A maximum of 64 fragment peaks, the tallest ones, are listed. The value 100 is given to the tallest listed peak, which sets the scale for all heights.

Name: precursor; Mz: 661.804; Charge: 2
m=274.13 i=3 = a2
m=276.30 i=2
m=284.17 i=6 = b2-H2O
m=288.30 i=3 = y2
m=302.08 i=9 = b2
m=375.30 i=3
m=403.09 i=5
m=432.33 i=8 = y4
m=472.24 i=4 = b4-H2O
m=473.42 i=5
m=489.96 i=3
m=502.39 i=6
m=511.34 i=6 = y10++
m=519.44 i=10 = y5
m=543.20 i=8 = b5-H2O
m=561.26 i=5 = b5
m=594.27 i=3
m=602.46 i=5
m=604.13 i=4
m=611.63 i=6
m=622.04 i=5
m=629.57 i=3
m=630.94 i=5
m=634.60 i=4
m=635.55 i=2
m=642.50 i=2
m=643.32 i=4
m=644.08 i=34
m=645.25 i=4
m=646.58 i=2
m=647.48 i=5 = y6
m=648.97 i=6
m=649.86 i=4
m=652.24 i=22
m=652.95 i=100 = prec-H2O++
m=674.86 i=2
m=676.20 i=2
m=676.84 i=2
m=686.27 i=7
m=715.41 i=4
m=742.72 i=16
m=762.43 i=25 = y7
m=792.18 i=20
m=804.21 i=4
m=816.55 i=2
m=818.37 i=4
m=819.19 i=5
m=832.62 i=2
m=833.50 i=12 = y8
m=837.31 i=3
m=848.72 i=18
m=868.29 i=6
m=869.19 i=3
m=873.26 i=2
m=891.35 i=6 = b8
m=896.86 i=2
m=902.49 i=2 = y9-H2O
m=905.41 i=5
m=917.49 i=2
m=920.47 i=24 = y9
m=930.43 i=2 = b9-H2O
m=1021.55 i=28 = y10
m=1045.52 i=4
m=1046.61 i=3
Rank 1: DWTSADQSGSLR
Confidence: 99%
Lower-ranked matches: n/a
Modified residues: none; Monoisotopic mass: 1321.5899 Da; Share of listed intensity explained: 50%; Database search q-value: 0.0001; Measured neutral mass: 1321.593 Da; Order taken from the database: D1-W2, G9-S10, L11-R12

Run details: Organisms in this study: Bathymodiolus thermophilus and Bathymodiolus azoricus. The enzyme used for digestion was trypsin. Expect fragment mass errors of up to 0.5 m/z.